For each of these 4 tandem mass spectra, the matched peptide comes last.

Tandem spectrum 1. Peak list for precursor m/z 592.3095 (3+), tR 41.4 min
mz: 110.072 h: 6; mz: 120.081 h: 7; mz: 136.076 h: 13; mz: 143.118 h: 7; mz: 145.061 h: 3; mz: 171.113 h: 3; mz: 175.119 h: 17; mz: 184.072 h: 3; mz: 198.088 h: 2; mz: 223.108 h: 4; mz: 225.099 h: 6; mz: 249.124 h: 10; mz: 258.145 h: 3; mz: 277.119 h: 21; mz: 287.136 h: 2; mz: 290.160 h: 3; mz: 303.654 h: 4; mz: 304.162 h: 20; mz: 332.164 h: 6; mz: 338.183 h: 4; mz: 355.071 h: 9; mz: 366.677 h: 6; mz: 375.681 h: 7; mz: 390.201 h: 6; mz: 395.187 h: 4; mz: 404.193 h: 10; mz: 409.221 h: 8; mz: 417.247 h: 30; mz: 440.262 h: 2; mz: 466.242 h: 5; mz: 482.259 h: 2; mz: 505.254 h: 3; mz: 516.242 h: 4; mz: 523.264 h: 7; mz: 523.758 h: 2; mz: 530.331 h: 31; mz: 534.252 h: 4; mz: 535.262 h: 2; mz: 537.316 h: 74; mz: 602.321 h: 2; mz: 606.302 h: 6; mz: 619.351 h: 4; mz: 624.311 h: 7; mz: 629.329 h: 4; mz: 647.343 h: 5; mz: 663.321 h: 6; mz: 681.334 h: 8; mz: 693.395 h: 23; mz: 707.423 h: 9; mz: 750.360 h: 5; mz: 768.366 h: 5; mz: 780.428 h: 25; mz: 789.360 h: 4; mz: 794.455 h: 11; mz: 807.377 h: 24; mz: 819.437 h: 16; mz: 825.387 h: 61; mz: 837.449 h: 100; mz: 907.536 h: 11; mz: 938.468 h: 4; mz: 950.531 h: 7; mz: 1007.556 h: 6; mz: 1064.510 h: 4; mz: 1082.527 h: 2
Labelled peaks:
- 837.45: y7
- 825.39: b10
- 530.33: y4
- 417.25: y3
- 780.43: y6
- 807.38: b10-18
- 693.40: y5
- 304.16: y2
- 175.12: y1
- 819.44: y17^2+
- 136.08: imm. Y
- 404.19: b10-18^2+
- 409.22: b4
- 681.33: b8
- 950.53: y8
- 624.31: b7
- 523.26: b6
- 375.68: b9-18^2+
- 143.12: int. GL-28
- 332.16: b8-18^2+
- 1007.56: y9
- 225.10: b2
- 110.07: imm. H
- 663.32: b8-18
- 606.30: b7-18
- 768.37: b9
- 466.24: b5
- 750.36: b9-18
- 938.47: b11
- 1064.51: b13-18
- 303.65: b7-18^2+
- 338.18: b3
- 171.11: int. GL
- 258.15: int. SGL
- 505.25: b6-18
- 145.06: int. GS
- 1082.53: b13
- 287.14: y2-17
Top hit: HSIAGGTGSGLGSYLLER (0.99)

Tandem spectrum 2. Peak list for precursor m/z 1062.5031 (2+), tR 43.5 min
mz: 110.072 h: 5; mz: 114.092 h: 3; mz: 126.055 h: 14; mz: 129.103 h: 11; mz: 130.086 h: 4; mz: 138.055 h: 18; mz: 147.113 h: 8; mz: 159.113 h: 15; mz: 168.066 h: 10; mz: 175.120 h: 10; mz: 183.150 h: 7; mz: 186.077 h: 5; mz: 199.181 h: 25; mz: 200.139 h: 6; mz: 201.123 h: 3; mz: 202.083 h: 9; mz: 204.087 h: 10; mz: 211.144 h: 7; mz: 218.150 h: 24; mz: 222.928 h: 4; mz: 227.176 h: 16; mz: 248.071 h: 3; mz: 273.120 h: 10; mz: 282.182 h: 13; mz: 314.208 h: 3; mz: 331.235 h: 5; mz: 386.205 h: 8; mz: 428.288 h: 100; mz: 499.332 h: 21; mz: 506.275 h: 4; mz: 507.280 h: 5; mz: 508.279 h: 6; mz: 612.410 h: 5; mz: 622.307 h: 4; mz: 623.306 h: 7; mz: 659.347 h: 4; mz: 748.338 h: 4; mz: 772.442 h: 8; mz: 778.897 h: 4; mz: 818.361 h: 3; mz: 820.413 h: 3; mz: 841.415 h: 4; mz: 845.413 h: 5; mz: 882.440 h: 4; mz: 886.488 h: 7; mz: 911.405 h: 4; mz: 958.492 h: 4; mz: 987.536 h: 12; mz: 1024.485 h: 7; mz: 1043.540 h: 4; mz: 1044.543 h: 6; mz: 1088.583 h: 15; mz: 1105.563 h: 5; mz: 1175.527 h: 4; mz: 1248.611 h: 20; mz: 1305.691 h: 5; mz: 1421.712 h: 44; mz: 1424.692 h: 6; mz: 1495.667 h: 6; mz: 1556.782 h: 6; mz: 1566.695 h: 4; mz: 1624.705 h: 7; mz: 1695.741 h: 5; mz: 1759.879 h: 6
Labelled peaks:
- 428.29: y4
- 218.15: y2
- 499.33: y5
- 1248.61: y11
- 1088.58: y10
- 282.18: int. LAP
- 987.54: y9
- 129.10: y1-18
- 273.12: int. SNA
- 772.44: y7
- 147.11: y1
- 886.49: y8
- 200.14: y2-18
- 612.41: y6
- 331.24: y3
- 130.09: y1-17
- 314.21: y3-17
- 201.12: y2-17
Top hit: [+43.0058]-M[+15.9949]NIVSNASC[+57.0215]TTNC[+57.0215]LAPLAK (0.99)

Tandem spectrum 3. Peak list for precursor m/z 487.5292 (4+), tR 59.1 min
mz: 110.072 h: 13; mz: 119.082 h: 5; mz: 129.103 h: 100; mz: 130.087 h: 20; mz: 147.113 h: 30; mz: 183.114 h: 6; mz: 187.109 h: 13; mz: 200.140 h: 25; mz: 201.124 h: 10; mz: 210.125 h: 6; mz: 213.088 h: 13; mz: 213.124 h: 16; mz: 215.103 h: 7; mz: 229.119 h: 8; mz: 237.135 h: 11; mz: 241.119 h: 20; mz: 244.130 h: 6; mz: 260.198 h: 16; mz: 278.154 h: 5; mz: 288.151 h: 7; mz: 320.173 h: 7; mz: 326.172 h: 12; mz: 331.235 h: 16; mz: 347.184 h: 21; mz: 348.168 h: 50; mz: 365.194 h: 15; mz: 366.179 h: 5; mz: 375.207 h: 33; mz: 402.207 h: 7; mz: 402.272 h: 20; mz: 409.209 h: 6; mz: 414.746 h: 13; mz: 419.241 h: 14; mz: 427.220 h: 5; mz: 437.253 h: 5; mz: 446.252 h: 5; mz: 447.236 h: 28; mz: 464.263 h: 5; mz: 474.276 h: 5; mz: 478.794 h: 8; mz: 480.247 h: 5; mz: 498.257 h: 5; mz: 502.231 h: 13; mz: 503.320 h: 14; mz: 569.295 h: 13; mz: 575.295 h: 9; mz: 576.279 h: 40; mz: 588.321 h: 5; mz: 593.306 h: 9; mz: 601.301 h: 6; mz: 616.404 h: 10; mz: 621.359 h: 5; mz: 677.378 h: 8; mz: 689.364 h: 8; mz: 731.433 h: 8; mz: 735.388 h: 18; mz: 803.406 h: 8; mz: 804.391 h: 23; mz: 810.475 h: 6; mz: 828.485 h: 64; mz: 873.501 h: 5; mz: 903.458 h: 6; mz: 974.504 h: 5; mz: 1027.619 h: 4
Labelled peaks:
- 129.10: y1-18
- 828.49: y8
- 348.17: b3-17
- 576.28: b5-17
- 147.11: y1
- 447.24: b4-17
- 200.14: a2
- 804.39: b7-17
- 347.18: b3-18
- 402.27: y4
- 130.09: y1-17
- 260.20: y2
- 331.24: y3
- 365.19: b3
- 503.32: y5
- 213.09: int. PD
- 569.30: int. PDLTAA
- 414.75: y8^2+
- 110.07: imm. H
- 187.11: int. DV-28
- 326.17: int. PDL
- 237.14: int. VH
- 201.12: int. VE-28
- 616.40: y6
- 575.30: b5-18
- 593.31: b5
- 731.43: y7
- 689.36: b6-17
- 803.41: b7-18
- 229.12: int. VE
- 478.79: y9^2+
- 288.15: b5-18^2+
- 402.21: b7-18^2+
- 215.10: int. DV
- 244.13: int. TAA
- 210.13: b2-18
- 810.48: y8-18
- 903.46: b8-17
- 621.36: y12^2+
- 366.18: int. HVE
- 464.26: b4
- 446.25: b4-18
- 498.26: int. PDLTA
- 427.22: int. PDLT
- 974.50: b9-17
- 1027.62: y10
Top hit: QVHVELDVAKPDLTAALK (0.99)

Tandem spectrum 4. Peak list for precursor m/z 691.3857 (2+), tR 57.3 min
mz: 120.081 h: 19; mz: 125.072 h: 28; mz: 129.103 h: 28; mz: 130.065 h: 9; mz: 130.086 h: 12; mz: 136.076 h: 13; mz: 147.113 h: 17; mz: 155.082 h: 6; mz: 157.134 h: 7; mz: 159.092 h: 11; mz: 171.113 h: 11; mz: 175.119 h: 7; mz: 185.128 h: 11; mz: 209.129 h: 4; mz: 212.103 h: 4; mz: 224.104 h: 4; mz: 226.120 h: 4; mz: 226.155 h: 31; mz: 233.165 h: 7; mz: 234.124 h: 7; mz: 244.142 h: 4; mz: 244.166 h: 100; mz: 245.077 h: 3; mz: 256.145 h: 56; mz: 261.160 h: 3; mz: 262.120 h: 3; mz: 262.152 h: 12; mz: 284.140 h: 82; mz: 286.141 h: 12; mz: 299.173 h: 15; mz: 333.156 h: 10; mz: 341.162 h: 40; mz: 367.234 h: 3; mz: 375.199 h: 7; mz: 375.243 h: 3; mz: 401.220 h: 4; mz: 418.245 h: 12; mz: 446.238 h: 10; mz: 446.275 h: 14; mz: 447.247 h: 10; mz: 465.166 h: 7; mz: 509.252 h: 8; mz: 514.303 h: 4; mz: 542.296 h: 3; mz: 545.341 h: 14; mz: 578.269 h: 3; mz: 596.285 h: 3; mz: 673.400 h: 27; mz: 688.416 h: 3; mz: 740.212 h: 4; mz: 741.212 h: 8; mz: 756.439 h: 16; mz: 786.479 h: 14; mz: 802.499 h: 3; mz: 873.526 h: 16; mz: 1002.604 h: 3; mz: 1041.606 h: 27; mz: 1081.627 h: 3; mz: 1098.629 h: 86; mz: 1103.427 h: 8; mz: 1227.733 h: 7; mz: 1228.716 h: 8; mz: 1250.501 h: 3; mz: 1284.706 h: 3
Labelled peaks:
- 1098.63: y11
- 284.14: b2
- 256.15: a2
- 341.16: b3
- 1041.61: y10
- 673.40: y6
- 299.17: int. QVA
- 446.28: y4
- 786.48: y7
- 545.34: y5
- 262.15: y2
- 159.09: imm. W
- 185.13: int. AL
- 171.11: int. VA
- 509.25: b5
- 157.13: int. AL-28
- 175.12: y1
- 155.08: int. GP
- 226.12: int. GPA
- 244.14: y2-18
- 578.27: b6-18
- 596.29: b6
- 1284.71: y12
Top hit: PWGPASIQVALSR (0.99)

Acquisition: This sample is of Homo sapiens origin. Peptide fragmentation: HCD.